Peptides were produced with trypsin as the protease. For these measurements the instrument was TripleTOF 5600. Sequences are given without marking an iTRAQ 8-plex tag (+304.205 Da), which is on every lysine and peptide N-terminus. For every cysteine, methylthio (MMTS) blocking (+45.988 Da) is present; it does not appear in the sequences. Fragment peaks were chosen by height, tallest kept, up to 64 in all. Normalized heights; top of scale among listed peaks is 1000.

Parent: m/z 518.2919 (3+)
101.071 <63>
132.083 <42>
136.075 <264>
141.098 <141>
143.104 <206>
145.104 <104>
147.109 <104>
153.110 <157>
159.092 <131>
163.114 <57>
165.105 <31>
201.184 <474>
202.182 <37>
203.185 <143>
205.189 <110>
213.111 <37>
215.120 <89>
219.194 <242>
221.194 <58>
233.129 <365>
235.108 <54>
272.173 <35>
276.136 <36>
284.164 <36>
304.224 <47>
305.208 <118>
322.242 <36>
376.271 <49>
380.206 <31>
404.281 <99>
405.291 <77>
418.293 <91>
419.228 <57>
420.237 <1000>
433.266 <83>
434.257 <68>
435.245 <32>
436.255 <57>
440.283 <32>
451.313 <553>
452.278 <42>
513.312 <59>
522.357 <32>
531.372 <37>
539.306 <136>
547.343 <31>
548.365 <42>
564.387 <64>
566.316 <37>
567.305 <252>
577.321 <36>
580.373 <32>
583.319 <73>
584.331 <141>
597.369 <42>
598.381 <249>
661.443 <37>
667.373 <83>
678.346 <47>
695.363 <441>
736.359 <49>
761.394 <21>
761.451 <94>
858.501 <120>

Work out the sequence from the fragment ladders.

A neutral mass of 1551.854 Da follows from the precursor at m/z 518.2919 with charge 3+.

y ions read from the C-terminal end; the starting point is water plus a proton (19.018):
y1 451.313: +432.295 = K(+304.21)
y2 598.381: +147.068 = F
y3 761.451: +163.070 = Y
y4 858.501: +97.050 = P
Difference between MH+ and the last y ion: 694.36 = an unread stretch

b series from the N-terminal end, starting value H+ (1.007):
b1 420.237: +419.230 = D with the terminal +304.21
b2 567.305: +147.068 = F
b3 695.363: +128.058 = Q

The matched peptide reads DFQPYFK and has a calculated mass of 1551.855 Da.

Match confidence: high
Peak labels: 451.313 is y1, 598.381 is y2, 761.451 is y3, 858.501 is y4, 420.237 is b1, 567.305 is b2, 695.363 is b3, 580.373 is y2-H2O, 678.346 is b3-NH3, 539.306 is a2, 667.373 is a3, 101.071 is immonium Q, 136.075 is immonium Y, 305.208 is tag ion